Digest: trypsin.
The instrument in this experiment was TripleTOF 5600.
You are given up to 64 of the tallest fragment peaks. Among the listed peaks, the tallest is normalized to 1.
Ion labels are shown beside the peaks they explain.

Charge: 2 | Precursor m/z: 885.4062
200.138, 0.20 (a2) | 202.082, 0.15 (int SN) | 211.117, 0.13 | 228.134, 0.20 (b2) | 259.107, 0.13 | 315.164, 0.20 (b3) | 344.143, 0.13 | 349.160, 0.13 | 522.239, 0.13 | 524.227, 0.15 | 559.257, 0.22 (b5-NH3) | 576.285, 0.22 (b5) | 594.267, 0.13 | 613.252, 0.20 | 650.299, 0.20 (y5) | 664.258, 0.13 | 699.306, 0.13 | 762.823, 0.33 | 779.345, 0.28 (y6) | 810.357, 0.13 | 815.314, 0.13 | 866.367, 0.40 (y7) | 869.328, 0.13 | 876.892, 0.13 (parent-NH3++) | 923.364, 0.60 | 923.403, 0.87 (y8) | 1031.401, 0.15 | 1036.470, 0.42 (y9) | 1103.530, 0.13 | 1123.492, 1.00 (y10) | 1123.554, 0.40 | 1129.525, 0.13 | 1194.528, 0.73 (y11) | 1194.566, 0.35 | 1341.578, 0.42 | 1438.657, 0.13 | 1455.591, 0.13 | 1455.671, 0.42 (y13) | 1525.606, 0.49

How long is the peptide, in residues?
16 residues long.

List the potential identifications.
NLSNFASLGSEC[Carbamidomethyl]TVDR (confidence 99%)

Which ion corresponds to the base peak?
m/z 1123.492 is due to y10, that is, the last 10 residues (SLGSECTVDR), charge 1+.

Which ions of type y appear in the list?
y5, y6, y7, y8, y9, y10, y11 and y13.